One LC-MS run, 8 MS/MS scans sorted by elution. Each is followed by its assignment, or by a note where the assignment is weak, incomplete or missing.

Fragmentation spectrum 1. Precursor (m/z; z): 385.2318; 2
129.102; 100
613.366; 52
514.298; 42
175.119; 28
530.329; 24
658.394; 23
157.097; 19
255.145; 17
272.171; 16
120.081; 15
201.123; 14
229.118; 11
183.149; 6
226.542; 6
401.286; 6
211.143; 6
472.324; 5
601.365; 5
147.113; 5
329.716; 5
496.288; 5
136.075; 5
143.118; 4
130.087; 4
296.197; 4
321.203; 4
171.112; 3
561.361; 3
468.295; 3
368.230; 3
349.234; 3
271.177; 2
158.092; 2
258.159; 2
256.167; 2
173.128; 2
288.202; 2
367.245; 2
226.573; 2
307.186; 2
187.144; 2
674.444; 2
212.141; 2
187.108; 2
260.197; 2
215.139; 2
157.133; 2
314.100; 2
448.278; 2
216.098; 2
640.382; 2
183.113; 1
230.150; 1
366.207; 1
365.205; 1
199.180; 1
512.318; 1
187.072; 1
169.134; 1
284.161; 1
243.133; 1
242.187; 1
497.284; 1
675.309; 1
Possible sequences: none found

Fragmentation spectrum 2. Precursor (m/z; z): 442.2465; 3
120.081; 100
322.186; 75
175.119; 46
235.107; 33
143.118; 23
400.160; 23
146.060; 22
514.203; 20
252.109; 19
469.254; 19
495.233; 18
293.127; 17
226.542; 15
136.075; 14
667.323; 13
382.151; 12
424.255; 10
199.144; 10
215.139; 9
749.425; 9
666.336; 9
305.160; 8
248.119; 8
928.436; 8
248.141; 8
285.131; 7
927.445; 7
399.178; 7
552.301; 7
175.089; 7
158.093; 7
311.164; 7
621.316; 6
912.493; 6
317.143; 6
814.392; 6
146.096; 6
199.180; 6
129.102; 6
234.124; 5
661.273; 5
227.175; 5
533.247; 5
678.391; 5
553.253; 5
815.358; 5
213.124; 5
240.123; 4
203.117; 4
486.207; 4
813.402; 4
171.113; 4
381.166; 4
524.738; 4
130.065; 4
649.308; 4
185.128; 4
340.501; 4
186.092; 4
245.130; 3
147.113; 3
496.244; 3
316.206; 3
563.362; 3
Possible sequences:
#1 GIELYADFLRK (fair, 80%)
#2 something unlisted (speculative, 20%)
Identified fragments:
120.081; 100 <imm. F>
322.186; 75 <?>
175.119; 46 <?>
235.107; 33 <?>
143.118; 23 <a2>
400.160; 23 <?>
146.060; 22 <?>
514.203; 20 <?>
252.109; 19 <?>
469.254; 19 <?>
495.233; 18 <?>
293.127; 17 <?>
226.542; 15 <?>
136.075; 14 <imm. Y>
667.323; 13 <?>
382.151; 12 <?>
424.255; 10 <?>
199.144; 10 <?>
215.139; 9 <?>
749.425; 9 <y6>
666.336; 9 <?>
305.160; 8 <?>
248.119; 8 <?>
928.436; 8 <?>
248.141; 8 <?>
285.131; 7 <?>
927.445; 7 <?>
399.178; 7 <?>
552.301; 7 <?>
175.089; 7 <?>
158.093; 7 <?>
311.164; 7 <?>
621.316; 6 <?>
912.493; 6 <y7>
317.143; 6 <?>
814.392; 6 <?>
146.096; 6 <?>
199.180; 6 <?>
129.102; 6 <y1-H2O>
234.124; 5 <?>
661.273; 5 <?>
227.175; 5 <?>
533.247; 5 <?>
678.391; 5 <y5>
553.253; 5 <?>
815.358; 5 <?>
213.124; 5 <?>
240.123; 4 <?>
203.117; 4 <?>
486.207; 4 <?>
813.402; 4 <?>
171.113; 4 <b2>
381.166; 4 <?>
524.738; 4 <?>
130.065; 4 <?>
649.308; 4 <?>
185.128; 4 <?>
340.501; 4 <?>
186.092; 4 <?>
245.130; 3 <?>
147.113; 3 <y1>
496.244; 3 <?>
316.206; 3 <?>
563.362; 3 <y4>

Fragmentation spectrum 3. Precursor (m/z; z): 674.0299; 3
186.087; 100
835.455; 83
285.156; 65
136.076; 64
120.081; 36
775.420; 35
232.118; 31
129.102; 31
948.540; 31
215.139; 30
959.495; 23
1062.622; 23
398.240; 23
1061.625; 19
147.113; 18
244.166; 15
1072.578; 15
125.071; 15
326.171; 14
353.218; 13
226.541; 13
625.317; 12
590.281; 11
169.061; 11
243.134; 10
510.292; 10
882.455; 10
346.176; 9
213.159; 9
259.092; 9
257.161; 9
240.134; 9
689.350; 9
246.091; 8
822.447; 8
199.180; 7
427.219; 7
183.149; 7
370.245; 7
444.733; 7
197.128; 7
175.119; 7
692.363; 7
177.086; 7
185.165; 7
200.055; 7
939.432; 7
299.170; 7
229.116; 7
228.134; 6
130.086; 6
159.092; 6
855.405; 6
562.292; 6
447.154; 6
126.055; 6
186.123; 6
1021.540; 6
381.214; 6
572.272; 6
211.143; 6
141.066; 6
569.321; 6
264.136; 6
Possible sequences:
#1 EIIDPRPFAVGSIVDTYK (fair, 80%)
#2 something unlisted (speculative, 20%)
Identified fragments:
186.087; 100 <?>
835.455; 83 <?>
285.156; 65 <?>
136.076; 64 <imm. Y>
120.081; 36 <imm. F>
775.420; 35 <y14^2+>
232.118; 31 <?>
129.102; 31 <y1-H2O>
948.540; 31 <?>
215.139; 30 <a2>
959.495; 23 <?>
1062.622; 23 <?>
398.240; 23 <?>
1061.625; 19 <?>
147.113; 18 <y1>
244.166; 15 <?>
1072.578; 15 <?>
125.071; 15 <?>
326.171; 14 <int. IDP>
353.218; 13 <?>
226.541; 13 <?>
625.317; 12 <y5>
590.281; 11 <?>
169.061; 11 <?>
243.134; 10 <b2>
510.292; 10 <?>
882.455; 10 <y8>
346.176; 9 <?>
213.159; 9 <?>
259.092; 9 <?>
257.161; 9 <?>
240.134; 9 <?>
689.350; 9 <?>
246.091; 8 <?>
822.447; 8 <?>
199.180; 7 <?>
427.219; 7 <?>
183.149; 7 <?>
370.245; 7 <?>
444.733; 7 <?>
197.128; 7 <?>
175.119; 7 <?>
692.363; 7 <?>
177.086; 7 <?>
185.165; 7 <?>
200.055; 7 <?>
939.432; 7 <?>
299.170; 7 <?>
229.116; 7 <?>
228.134; 6 <int. AVG>
130.086; 6 <y1-NH3>
159.092; 6 <?>
855.405; 6 <?>
562.292; 6 <?>
447.154; 6 <?>
126.055; 6 <?>
186.123; 6 <?>
1021.540; 6 <b9-H2O>
381.214; 6 <?>
572.272; 6 <?>
211.143; 6 <?>
141.066; 6 <?>
569.321; 6 <int. PRPFA>
264.136; 6 <?>
Likely co-fragmented peptide: ANVLLPLDTYVK (2+), giving 186.087 -> b2; 285.156 -> b3; 398.240 -> b4; 510.292 -> y4; 835.455 -> y7; 948.540 -> y8; 1061.625 -> y9

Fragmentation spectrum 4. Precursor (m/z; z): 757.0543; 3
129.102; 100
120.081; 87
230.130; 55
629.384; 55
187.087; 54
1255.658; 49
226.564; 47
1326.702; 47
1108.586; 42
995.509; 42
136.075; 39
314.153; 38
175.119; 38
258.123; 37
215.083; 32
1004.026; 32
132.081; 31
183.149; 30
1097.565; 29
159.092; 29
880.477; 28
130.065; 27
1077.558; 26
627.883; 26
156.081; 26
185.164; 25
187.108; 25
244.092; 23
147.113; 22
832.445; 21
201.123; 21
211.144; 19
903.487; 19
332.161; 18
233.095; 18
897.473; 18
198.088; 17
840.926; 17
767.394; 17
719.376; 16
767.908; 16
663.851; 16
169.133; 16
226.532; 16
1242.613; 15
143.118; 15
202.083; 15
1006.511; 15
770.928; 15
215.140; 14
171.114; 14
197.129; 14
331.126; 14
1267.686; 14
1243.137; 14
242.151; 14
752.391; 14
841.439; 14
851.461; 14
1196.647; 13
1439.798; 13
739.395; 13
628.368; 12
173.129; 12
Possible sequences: unidentified

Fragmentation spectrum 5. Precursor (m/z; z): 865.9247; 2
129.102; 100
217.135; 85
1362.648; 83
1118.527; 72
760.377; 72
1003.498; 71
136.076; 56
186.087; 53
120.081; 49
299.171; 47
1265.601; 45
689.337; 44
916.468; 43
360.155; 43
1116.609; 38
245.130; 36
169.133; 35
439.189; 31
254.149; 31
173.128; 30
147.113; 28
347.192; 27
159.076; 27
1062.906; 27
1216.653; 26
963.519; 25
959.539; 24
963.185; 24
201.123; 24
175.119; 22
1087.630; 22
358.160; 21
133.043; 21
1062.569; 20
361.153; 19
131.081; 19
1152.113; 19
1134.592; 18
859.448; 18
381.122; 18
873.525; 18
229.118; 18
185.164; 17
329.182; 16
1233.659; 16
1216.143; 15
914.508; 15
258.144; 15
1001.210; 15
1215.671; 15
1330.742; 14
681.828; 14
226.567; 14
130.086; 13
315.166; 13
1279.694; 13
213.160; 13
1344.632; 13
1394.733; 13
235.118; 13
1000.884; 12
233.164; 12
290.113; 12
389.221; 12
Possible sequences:
#1 YGC[Carbamidomethyl]AYGWGQMLLLAK (fair, 80%)
#2 something unlisted (speculative, 20%)
Identified fragments:
129.102; 100 <y1-H2O>
217.135; 85 <?>
1362.648; 83 <?>
1118.527; 72 <?>
760.377; 72 <?>
1003.498; 71 <?>
136.076; 56 <imm. Y>
186.087; 53 <?>
120.081; 49 <?>
299.171; 47 <?>
1265.601; 45 <?>
689.337; 44 <?>
916.468; 43 <?>
360.155; 43 <?>
1116.609; 38 <y10>
245.130; 36 <?>
169.133; 35 <?>
439.189; 31 <?>
254.149; 31 <?>
173.128; 30 <?>
147.113; 28 <y1>
347.192; 27 <?>
159.076; 27 <?>
1062.906; 27 <?>
1216.653; 26 <?>
963.519; 25 <?>
959.539; 24 <?>
963.185; 24 <?>
201.123; 24 <y2-NH3>
175.119; 22 <?>
1087.630; 22 <?>
358.160; 21 <?>
133.043; 21 <imm. C(cam)>
1062.569; 20 <?>
361.153; 19 <?>
131.081; 19 <?>
1152.113; 19 <?>
1134.592; 18 <?>
859.448; 18 <?>
381.122; 18 <b3>
873.525; 18 <y8>
229.118; 18 <?>
185.164; 17 <?>
329.182; 16 <?>
1233.659; 16 <?>
1216.143; 15 <?>
914.508; 15 <?>
258.144; 15 <?>
1001.210; 15 <?>
1215.671; 15 <?>
1330.742; 14 <?>
681.828; 14 <?>
226.567; 14 <?>
130.086; 13 <y1-NH3>
315.166; 13 <?>
1279.694; 13 <y11>
213.160; 13 <?>
1344.632; 13 <?>
1394.733; 13 <?>
235.118; 13 <?>
1000.884; 12 <?>
233.164; 12 <?>
290.113; 12 <?>
389.221; 12 <?>
Likely co-fragmented peptide: LMTLNNKVYGVPFDSGVAGFFYR (3+), giving 175.119 -> y1; 245.130 -> b2; 689.337 -> y5; 760.377 -> y6; 859.448 -> y7; 914.508 -> b8; 916.468 -> y8; 1003.498 -> y9; 1118.527 -> y10; 1134.592 -> b10; 1233.659 -> b11; 1265.601 -> y11; 1362.648 -> y12

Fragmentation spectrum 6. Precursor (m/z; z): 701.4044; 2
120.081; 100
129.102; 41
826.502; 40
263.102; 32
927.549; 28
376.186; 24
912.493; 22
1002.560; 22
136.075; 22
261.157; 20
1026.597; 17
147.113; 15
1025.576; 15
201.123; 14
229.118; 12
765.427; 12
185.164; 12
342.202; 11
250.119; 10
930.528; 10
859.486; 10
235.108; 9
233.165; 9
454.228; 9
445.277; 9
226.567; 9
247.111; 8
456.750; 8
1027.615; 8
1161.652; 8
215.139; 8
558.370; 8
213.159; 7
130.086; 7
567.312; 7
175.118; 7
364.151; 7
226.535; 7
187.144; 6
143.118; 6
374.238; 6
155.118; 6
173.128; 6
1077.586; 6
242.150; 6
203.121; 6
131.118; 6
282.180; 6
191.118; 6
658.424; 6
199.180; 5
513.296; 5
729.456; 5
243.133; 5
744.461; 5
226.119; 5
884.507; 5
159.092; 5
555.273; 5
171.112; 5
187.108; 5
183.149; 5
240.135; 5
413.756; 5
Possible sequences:
#1 FDLVTPAGLDLLK (firm, 98%)
Modified residues: none
Mass error: +1.9 ppm
Explained intensity: 45%
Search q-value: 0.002
Protein match: Flagellar protein FliL (Ferpe_0037, H9U9K6)
Residues: 125-137
Taxon: Fervidobacterium pennivorans
Identified fragments:
120.081; 100 <imm. F>
129.102; 41 <y1-H2O>
826.502; 40 <y8>
263.102; 32 <b2>
927.549; 28 <y9>
376.186; 24 <b3>
912.493; 22 <?>
1002.560; 22 <?>
136.075; 22 <?>
261.157; 20 <?>
1026.597; 17 <?>
147.113; 15 <y1>
1025.576; 15 <?>
201.123; 14 <?>
229.118; 12 <?>
765.427; 12 <?>
185.164; 12 <?>
342.202; 11 <int. LDL>
250.119; 10 <?>
930.528; 10 <?>
859.486; 10 <?>
235.108; 9 <a2>
233.165; 9 <?>
454.228; 9 <int. PAGLD>
445.277; 9 <?>
226.567; 9 <?>
247.111; 8 <?>
456.750; 8 <?>
1027.615; 8 <?>
1161.652; 8 <?>
215.139; 8 <?>
558.370; 8 <?>
213.159; 7 <?>
130.086; 7 <y1-NH3>
567.312; 7 <int. PAGLDL>
175.118; 7 <?>
364.151; 7 <?>
226.535; 7 <?>
187.144; 6 <?>
143.118; 6 <?>
374.238; 6 <?>
155.118; 6 <?>
173.128; 6 <?>
1077.586; 6 <?>
242.150; 6 <int. AGL>
203.121; 6 <?>
131.118; 6 <?>
282.180; 6 <?>
191.118; 6 <?>
658.424; 6 <?>
199.180; 5 <?>
513.296; 5 <?>
729.456; 5 <y7>
243.133; 5 <?>
744.461; 5 <?>
226.119; 5 <int. PAG>
884.507; 5 <?>
159.092; 5 <?>
555.273; 5 <?>
171.112; 5 <?>
187.108; 5 <?>
183.149; 5 <?>
240.135; 5 <?>
413.756; 5 <y8^2+>
Likely co-fragmented peptide: KGHEVTIFLFADSVLAINK (3+), giving 261.157 -> y2; 374.238 -> y3; 445.277 -> y4; 744.461 -> y7; 765.427 -> b7; 859.486 -> y8; 912.493 -> b8; 930.528 -> y9; 1025.576 -> b9; 1077.586 -> y10

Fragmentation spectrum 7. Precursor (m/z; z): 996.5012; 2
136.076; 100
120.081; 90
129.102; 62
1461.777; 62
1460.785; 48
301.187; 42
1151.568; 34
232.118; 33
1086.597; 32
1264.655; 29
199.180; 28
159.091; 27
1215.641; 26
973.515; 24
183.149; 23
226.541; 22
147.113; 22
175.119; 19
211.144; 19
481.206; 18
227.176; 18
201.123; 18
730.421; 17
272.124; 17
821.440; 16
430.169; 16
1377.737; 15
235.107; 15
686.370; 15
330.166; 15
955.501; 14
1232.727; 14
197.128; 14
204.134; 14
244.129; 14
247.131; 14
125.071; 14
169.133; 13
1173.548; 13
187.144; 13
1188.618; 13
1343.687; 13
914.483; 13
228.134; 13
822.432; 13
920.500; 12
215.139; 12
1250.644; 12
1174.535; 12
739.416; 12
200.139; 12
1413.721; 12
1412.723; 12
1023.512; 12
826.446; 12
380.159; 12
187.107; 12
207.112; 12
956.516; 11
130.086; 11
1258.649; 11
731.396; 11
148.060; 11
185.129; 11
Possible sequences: not identified

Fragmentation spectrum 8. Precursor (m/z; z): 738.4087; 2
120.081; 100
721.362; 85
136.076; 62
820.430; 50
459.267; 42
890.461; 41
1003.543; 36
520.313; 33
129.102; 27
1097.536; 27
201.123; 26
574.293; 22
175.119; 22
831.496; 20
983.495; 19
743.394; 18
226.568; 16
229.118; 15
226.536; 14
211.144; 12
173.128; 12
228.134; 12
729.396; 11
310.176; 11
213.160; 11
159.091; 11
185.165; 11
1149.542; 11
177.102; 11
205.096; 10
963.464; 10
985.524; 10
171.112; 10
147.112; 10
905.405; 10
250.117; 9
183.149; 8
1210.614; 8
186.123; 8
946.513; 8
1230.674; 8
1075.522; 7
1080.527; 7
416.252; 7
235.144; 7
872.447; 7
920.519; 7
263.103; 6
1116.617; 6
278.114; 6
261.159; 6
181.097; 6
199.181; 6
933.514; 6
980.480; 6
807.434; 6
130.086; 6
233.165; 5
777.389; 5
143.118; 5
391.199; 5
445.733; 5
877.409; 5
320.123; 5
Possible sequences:
#1 DILDVLVNNYGIK (speculative, 30%)
#2 DILDVLVNNYGLK (speculative, 30%)
#3 something unlisted (tentative, 40%)
Identified fragments for the first candidate:
120.081; 100 <?>
721.362; 85 <?>
136.076; 62 <imm. Y>
820.430; 50 <?>
459.267; 42 <?>
890.461; 41 <?>
1003.543; 36 <?>
520.313; 33 <?>
129.102; 27 <y1-H2O>
1097.536; 27 <?>
201.123; 26 <a2>
574.293; 22 <?>
175.119; 22 <?>
831.496; 20 <?>
983.495; 19 <?>
743.394; 18 <?>
226.568; 16 <?>
229.118; 15 <b2>
226.536; 14 <?>
211.144; 12 <?>
173.128; 12 <?>
228.134; 12 <?>
729.396; 11 <precursor-H2O^2+>
310.176; 11 <?>
213.160; 11 <?>
159.091; 11 <?>
185.165; 11 <?>
1149.542; 11 <?>
177.102; 11 <?>
205.096; 10 <?>
963.464; 10 <?>
985.524; 10 <?>
171.112; 10 <?>
147.112; 10 <y1>
905.405; 10 <?>
250.117; 9 <?>
183.149; 8 <?>
1210.614; 8 <?>
186.123; 8 <?>
946.513; 8 <?>
1230.674; 8 <y11-NH3>
1075.522; 7 <?>
1080.527; 7 <?>
416.252; 7 <?>
235.144; 7 <?>
872.447; 7 <?>
920.519; 7 <y8>
263.103; 6 <?>
1116.617; 6 <y10-H2O>
278.114; 6 <?>
261.159; 6 <?>
181.097; 6 <?>
199.181; 6 <?>
933.514; 6 <?>
980.480; 6 <?>
807.434; 6 <y7>
130.086; 6 <y1-NH3>
233.165; 5 <?>
777.389; 5 <?>
143.118; 5 <?>
391.199; 5 <?>
445.733; 5 <?>
877.409; 5 <?>
320.123; 5 <?>

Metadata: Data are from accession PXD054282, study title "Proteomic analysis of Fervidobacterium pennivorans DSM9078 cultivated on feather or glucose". Sampled organism(s): Fervidobacterium pennivorans DSM 9078. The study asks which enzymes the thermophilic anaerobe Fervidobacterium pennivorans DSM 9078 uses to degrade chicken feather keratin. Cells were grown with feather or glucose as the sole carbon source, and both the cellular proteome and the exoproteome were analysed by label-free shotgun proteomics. Sample conditions: strain: DSM 9078; genome: CP003260. Protease used: trypsin. Spectrometer: Orbitrap Exploris 480.